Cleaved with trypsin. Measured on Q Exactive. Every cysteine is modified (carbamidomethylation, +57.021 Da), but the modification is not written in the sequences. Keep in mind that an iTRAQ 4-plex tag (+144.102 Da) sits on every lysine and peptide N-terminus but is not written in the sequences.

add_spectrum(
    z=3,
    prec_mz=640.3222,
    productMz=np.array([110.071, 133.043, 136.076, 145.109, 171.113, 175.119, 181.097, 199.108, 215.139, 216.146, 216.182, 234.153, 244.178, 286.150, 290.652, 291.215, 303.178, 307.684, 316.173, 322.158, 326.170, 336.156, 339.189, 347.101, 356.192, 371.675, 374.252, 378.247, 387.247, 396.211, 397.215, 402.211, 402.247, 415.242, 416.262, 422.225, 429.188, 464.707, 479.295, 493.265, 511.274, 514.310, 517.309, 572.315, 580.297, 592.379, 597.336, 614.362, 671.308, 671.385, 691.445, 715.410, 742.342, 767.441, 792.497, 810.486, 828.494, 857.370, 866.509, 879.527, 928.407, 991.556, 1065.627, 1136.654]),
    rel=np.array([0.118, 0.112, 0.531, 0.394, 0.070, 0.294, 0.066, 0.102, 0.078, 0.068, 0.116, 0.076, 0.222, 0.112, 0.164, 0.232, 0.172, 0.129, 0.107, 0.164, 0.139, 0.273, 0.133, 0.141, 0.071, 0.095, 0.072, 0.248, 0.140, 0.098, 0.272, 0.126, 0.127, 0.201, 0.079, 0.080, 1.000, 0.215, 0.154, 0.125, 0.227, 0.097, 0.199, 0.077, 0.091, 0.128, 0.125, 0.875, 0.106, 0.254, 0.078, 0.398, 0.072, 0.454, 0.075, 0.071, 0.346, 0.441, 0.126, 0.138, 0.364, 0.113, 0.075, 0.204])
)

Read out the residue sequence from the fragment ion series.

The precursor, m/z 640.3222 with charge state 3+, has neutral mass 1917.945 Da.

y series, read from the C-terminus, starting from water plus a proton (19.018):
y1 175.119: +156.101 = R
y2 303.178: +128.059 = Q
y3 416.262: +113.084 = L/I
y4 517.309: +101.047 = T
y5 614.362: +97.053 = P
y6 715.410: +101.048 = T
y7 828.494: +113.084 = L/I
y8 991.556: +163.062 = Y
From the final y ion to the full peptide (MH+): 927.40 = a gap, left open

b ions read from the N-terminal end; the starting point is a proton (1.007):
b2 339.189: +338.182 = a gap that may be G + H, after taking off the terminal +144.10 (this step gives no order)
b4 511.274: +172.085 = a gap that may be A + T (this step gives no order)
b5 671.308: +160.034 = C(+57.02)
b6 742.342: +71.034 = A
b7 857.370: +115.028 = D
b8 928.407: +71.037 = A

Together the steps give <gap 338.182><gap 172.085>CADAYLTPTLQR, with each open stretch written as its mass. L = Leu or Ile.

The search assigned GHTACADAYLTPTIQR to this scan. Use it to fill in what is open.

[+144.1021]-GH weighs 338.182, for the gap of 338.182.
TA weighs 172.085, for the gap of 172.085.
The peptide's calculated mass is 1917.949 Da.

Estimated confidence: near certain
Annotation:
  110.07 imm. H
  133.04 imm. C(cam)
  136.08 imm. Y
  145.11 cleaved tag
  171.11 int. TP-CO
  175.12 y1
  181.10 int. TP-H2O
  199.11 int. TP
  215.14 int. LT
  286.15 y2-NH3
  303.18 y2
  307.68 y5^2
  336.16 b5^2
  339.19 b2
  347.10 int. CAD
  371.68 b6^2
  416.26 y3
  422.23 b3-H2O
  429.19 b7^2
  464.71 b8^2
  493.27 b4-H2O
  511.27 b4
  517.31 y4
  597.34 y5-NH3
  614.36 y5
  671.31 b5
  715.41 y6
  742.34 b6
  810.49 y7-H2O
  828.49 y7
  857.37 b7
  928.41 b8
  991.56 y8